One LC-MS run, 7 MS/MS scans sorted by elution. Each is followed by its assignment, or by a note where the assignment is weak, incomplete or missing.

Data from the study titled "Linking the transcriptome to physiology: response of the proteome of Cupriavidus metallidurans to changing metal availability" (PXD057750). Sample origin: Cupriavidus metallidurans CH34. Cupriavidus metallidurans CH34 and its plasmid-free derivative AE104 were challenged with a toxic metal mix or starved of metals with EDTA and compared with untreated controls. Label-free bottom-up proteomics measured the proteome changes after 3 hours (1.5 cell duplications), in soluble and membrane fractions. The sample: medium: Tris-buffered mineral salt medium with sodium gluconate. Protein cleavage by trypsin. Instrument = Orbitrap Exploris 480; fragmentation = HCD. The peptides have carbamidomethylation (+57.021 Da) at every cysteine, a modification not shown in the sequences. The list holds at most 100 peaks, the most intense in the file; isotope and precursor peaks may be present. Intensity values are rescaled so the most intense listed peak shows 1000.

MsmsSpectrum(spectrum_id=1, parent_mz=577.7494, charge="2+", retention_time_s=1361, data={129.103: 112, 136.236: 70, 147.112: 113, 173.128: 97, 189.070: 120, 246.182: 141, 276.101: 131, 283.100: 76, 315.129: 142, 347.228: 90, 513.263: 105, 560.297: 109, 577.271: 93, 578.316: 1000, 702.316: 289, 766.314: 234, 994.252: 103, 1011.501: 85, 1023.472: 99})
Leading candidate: MGSIGAM(ox)DSNR
Confidence: probable
What each peak is:
189.070: b2
276.101: b3
702.316: y7-CH4SO
766.314: y7
1023.472: y10

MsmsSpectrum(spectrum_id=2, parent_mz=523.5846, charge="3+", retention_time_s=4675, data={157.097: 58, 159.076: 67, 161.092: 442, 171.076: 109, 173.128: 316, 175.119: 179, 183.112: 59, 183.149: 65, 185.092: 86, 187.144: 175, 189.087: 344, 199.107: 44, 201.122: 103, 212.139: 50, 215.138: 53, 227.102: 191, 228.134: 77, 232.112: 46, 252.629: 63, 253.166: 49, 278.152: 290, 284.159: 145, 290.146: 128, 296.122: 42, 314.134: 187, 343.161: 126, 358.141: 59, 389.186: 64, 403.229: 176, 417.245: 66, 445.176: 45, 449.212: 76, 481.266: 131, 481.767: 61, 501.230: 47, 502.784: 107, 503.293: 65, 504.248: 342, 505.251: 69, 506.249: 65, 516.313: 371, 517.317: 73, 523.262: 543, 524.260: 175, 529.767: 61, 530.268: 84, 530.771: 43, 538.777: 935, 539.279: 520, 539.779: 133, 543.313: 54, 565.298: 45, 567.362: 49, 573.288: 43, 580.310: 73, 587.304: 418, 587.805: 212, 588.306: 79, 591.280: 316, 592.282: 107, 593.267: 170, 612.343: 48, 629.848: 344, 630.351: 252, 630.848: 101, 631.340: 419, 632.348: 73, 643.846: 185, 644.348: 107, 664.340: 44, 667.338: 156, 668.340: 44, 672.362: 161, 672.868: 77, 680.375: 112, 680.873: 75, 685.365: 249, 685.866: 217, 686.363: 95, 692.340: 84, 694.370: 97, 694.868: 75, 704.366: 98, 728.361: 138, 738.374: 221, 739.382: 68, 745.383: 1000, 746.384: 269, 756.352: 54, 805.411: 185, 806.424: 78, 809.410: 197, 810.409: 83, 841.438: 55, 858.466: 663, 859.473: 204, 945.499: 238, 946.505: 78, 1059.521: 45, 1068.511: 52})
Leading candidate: ASDAGVCVAASYLER
Confidence: probable
What each peak is:
159.076: b2
175.119: y1
417.245: y3
501.230: b6
580.310: y4
667.338: y5
668.340: y5 13C
738.374: y6
739.382: y6 13C
809.410: y7
810.409: y7 13C
1068.511: y9
Looks chimeric with: TSLNDLLRD, charge 2, m/z 523.78; its peaks: b2 189.087, y2 290.146, y3 403.229, y4 516.313, y5 631.340, y6 745.383, y7 858.466, y8 945.499

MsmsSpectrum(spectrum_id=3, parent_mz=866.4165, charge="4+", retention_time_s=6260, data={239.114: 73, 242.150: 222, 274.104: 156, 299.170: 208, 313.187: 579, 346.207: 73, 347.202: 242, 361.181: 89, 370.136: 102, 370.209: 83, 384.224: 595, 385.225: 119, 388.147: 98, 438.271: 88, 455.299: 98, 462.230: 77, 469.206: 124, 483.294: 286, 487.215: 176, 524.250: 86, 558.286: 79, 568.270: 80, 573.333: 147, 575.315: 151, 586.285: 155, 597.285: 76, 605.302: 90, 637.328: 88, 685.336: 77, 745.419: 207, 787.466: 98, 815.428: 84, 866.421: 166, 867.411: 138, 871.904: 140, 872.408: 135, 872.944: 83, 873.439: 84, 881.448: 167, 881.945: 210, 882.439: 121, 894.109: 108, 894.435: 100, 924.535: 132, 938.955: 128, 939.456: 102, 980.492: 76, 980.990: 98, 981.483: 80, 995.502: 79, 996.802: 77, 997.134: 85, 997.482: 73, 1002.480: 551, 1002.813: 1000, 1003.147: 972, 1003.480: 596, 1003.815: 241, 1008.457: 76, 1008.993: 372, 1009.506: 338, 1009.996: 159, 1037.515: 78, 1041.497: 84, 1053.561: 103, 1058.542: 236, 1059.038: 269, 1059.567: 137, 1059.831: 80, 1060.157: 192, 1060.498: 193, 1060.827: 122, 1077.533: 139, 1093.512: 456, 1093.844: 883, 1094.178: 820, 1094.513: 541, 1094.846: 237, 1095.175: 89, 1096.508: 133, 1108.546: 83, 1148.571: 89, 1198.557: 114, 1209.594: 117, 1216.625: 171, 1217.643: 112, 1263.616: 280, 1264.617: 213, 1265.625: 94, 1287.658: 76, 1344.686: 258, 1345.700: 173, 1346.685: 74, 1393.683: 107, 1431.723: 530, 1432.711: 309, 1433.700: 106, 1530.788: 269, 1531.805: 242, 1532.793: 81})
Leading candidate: AITGDPNDRDSPAYLDNLRDPEYEGLLDTAR
Confidence: secure
What each peak is:
274.104: int TGD
347.202: y3
462.230: y4
558.286: y5-NH3
575.315: y5
745.419: y7
815.428: y14-H2O++
866.421: precursor++++
881.448: y15++
881.945: y15++ 13C
882.439: y15++ 13C2
938.955: y16++
939.456: y16++ 13C
995.502: y17++
1002.480: y26+++
1002.813: y26+++ 13C
1003.147: y26+++ 13C2
1003.480: y26+++ 13C3
1037.515: y9
1059.831: y28+++
1060.157: y28+++ 13C
1060.498: y28+++ 13C2
1060.827: y28+++ 13C3
1093.512: y29+++
1093.844: y29+++ 13C
1094.178: y29+++ 13C2
1094.513: y29+++ 13C3
1148.571: y10-H2O
1263.616: y11
1264.617: y11 13C
1265.625: y11 13C2
Looks chimeric with: ALQAVVGGSADVVSGAYEHTINLQAK, charge 3, m/z 866.79; its peaks: b3 313.187, y3 346.207, b4 384.224, b5 483.294, y5 573.333, y7 787.466, y9 1053.561, y10 1216.625, y12 1344.686, y13 1431.723, y14 1530.788

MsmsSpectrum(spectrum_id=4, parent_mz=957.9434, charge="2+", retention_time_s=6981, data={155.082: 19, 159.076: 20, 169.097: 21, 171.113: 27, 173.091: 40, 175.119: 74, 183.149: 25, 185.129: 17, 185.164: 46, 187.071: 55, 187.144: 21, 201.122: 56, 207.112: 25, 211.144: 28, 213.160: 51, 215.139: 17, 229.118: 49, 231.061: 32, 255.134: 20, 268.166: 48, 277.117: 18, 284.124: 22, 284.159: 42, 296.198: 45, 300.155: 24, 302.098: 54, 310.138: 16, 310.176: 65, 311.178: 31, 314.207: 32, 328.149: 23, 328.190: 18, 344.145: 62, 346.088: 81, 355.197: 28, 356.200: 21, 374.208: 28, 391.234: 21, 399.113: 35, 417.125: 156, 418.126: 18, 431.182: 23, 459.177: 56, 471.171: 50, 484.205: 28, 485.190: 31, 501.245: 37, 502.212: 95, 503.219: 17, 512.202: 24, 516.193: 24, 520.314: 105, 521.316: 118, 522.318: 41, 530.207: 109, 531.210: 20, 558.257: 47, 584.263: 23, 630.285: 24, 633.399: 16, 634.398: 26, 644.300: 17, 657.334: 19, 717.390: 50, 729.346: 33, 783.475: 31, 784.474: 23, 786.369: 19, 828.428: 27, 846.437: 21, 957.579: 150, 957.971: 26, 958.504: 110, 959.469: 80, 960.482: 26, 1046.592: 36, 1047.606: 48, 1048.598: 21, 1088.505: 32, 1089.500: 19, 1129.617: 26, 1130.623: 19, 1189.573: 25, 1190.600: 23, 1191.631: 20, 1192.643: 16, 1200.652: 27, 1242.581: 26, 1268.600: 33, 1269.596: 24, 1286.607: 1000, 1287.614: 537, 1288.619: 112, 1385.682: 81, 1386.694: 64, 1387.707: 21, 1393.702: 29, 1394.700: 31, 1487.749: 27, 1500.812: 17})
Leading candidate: ADDDLVPTEMVVEYYR
Confidence: secure
What each peak is:
159.076: a2
175.119: y1
185.164: int LV-CO
187.071: b2
201.122: int DL-CO
213.160: int LV
229.118: int DL
231.061: int DD
302.098: b3
310.138: int PTE-H2O
328.149: int PTE
344.145: int DDL
346.088: int DDD
399.113: b4-H2O
417.125: b4
418.126: b4 13C
501.245: y3
502.212: a5
503.219: a5 13C
512.202: b5-H2O
530.207: b5
531.210: b5 13C
558.257: int PTEMV
630.285: y4
729.346: y5
828.428: y6
1088.505: y8
1089.500: y8 13C
1268.600: y10-H2O
1269.596: y10-H2O 13C
1286.607: y10
1287.614: y10 13C
1288.619: y10 13C2
1385.682: y11
1386.694: y11 13C
1387.707: y11 13C2

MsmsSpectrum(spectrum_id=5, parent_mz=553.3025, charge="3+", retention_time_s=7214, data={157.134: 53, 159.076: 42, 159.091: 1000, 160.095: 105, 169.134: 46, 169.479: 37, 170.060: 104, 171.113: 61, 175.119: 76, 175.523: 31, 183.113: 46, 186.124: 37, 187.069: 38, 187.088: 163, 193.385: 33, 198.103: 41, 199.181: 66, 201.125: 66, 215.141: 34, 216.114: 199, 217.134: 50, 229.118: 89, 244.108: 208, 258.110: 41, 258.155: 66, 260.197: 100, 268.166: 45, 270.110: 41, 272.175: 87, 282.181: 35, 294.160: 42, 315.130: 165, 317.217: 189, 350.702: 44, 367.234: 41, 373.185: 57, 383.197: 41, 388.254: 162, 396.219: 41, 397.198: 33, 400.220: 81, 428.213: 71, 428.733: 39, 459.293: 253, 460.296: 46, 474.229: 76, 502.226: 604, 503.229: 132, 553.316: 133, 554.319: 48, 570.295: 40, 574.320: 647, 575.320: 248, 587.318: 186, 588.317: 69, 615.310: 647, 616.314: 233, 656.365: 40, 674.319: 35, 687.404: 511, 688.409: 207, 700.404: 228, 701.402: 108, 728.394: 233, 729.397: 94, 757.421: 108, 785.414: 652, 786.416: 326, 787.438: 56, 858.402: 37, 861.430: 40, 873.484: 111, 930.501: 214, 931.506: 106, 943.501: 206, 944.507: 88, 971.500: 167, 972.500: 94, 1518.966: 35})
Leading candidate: TRDELLGWIDAAGLK
Confidence: secure
What each peak is:
159.091: W immonium
160.095: W immonium 13C
171.113: int LG
201.125: int ID-CO
216.114: int GW-CO
229.118: int ID
244.108: int GW
258.110: int DAA
258.155: b2
260.197: y2
315.130: int DAAG
317.217: y3
373.185: b3
388.254: y4
428.733: y8-NH3++
459.293: y5
460.296: y5 13C
474.229: a4
502.226: b4
503.229: b4 13C
574.320: y6
575.320: y6 13C
587.318: a5
588.317: a5 13C
615.310: b5
616.314: b5 13C
687.404: y7
688.409: y7 13C
700.404: a6
701.402: a6 13C
728.394: b6
729.397: b6 13C
757.421: a7
785.414: b7
786.416: b7 13C
873.484: y8
930.501: y9
931.506: y9 13C
943.501: a8
944.507: a8 13C
971.500: b8
972.500: b8 13C

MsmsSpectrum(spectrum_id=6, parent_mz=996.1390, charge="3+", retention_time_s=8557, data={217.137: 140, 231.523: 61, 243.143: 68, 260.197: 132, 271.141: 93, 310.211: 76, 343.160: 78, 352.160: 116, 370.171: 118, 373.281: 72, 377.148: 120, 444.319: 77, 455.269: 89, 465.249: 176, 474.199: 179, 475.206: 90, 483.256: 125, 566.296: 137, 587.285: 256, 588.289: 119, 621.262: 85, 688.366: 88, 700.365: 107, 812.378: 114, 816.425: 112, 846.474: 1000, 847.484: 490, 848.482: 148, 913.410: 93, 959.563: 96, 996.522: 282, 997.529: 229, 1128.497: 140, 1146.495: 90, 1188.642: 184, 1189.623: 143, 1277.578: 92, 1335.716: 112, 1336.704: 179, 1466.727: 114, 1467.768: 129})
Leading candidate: GSGPALTDMTGGTM(ox)QVMFDNLPSSMALIK
Confidence: uncertain
Runners-up: GSGPALTDMTGGTMQVM(ox)FDNLPSSMALIK (outside chance)
Localization is not certain.
What each peak is (best match):
260.197: y2
343.160: int DNL
352.160: b5-H2O
370.171: b5
373.281: y3
377.148: int TM(ox)Q
444.319: y4
465.249: b6-H2O
474.199: int PSSMA
475.206: int PSSMA 13C
483.256: b6
566.296: b7-H2O
587.285: int PSSMAL
588.289: int PSSMAL 13C
846.474: y8
847.484: y8 13C
848.482: y8 13C2
913.410: b10-H2O
959.563: y9
1128.497: b13-H2O
1146.495: b13
1188.642: y11
1335.716: y12
1466.727: y13

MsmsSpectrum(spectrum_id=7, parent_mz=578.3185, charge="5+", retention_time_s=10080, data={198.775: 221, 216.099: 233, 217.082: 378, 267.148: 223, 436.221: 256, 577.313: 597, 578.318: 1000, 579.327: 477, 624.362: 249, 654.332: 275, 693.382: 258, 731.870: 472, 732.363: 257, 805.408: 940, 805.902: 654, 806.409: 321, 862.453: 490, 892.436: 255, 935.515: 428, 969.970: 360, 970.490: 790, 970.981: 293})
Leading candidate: TNLPVVLVISEIFGVHEHIADICRR
Confidence: probable
What each peak is:
216.099: b2
217.082: int SE
436.221: y10+++
578.318: precursor^5
624.362: b6
731.870: y12++
805.408: y13++
969.970: y16++